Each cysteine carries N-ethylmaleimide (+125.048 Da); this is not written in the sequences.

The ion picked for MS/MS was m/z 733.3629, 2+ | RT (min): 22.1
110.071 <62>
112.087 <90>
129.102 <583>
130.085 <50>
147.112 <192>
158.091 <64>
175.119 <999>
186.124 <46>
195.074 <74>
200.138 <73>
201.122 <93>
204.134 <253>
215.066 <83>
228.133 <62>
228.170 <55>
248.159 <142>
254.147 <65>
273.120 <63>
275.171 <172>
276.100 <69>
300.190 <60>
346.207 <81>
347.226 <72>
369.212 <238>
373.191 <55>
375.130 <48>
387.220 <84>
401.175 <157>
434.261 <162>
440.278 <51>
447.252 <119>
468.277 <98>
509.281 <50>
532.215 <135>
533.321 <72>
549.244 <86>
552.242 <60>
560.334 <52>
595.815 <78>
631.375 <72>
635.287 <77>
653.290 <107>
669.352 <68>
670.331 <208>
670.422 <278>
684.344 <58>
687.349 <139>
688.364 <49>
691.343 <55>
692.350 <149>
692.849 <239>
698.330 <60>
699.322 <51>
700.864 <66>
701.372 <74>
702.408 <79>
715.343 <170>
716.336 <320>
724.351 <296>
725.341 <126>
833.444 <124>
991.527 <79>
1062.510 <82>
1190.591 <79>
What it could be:
- QM(ox)KNDMAALTAAGK (prob. 0.99)
Molecular formula: C59H104N18O21S2
Mass error: +3.2 ppm
Explained intensity: 30%
Stretches of unproven order: Q1-M2, N4-D5
Fragment ions: y1-H2O (129.10) | y1-NH3 (130.09) | y1 (147.11) | y2-H2O (186.12) | y2 (204.13) | y3 (275.17) | b2 (276.10) | y4 (346.21) | y5 (447.25) | b10-NH3^2 (552.24) | y6 (560.33) | y12^2 (595.82) | y7 (631.38) | y8 (702.41) | p-H2O^2 (724.35) | y9 (833.44) | y11 (1062.51)

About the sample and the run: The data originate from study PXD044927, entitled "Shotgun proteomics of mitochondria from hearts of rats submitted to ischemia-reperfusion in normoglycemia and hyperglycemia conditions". The sample originates from Rattus norvegicus. Study of how hyperglycemia affects heart sensitivity to ischemia-reperfusion. Isolated rat hearts were perfused ex vivo with normoglycemic or hyperglycemic Krebs-Henseleit buffer and submitted to ischemia-reperfusion, and cardiac mitochondria were analysed by label-free shotgun proteomics. Sample details: material: cardiac mitochondria; treatment: ex vivo ischemia-reperfusion; medium: hyperglycemic Krebs-Henseleit buffer. Protein digestion was performed with trypsin. Data were collected on Q Exactive HF.